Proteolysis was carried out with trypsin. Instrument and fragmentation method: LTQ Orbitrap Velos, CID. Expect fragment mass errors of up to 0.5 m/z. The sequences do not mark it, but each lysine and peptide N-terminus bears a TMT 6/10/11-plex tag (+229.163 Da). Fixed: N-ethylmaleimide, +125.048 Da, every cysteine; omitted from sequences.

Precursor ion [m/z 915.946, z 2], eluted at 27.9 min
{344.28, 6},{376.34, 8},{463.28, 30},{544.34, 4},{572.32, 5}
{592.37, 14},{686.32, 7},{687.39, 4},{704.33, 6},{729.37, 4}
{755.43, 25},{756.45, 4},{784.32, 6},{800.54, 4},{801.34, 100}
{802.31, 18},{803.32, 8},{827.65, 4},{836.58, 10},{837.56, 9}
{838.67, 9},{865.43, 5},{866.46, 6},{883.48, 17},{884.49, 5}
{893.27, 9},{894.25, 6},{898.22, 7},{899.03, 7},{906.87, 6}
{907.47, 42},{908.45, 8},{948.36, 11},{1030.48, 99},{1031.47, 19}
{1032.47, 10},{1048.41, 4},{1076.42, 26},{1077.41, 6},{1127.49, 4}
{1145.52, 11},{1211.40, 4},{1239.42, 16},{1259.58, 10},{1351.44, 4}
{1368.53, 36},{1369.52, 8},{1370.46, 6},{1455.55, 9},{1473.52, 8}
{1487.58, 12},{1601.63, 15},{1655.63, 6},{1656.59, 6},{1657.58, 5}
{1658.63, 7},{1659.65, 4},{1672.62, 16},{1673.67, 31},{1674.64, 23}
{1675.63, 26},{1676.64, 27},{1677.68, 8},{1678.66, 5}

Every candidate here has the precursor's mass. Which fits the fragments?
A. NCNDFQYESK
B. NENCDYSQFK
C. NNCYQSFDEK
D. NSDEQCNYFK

Option: A; peptide: NCNDFQYESK. Count of matched b and y ions: 18 for A, 4 for B, 8 for C and 9 for D.

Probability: 99%
Peak annotations:
y1: 376.34
y2: 463.28
y3: 592.37
y4: 755.43
y5: 883.48
y6: 1030.48
y7: 1145.52
y8: 1259.58
y9: 1487.58
b1: 344.28
b2: 572.32
b3: 686.32
b4: 801.34
b5: 948.36
b6: 1076.42
b7: 1239.42
b8: 1368.53
b9: 1455.55
y5-H2O: 865.43
y5-NH3: 866.46
y7-H2O: 1127.49
b4-NH3: 784.32
b8-NH3: 1351.44
a2: 544.34
a6: 1048.41
a7: 1211.40
prec-H2O(2+): 906.87
b3+i: 687.39
y4+i: 756.45
b4+i: 802.31
y5+i: 884.49
y6+i: 1031.47
b6+i: 1077.41
b8+i: 1369.52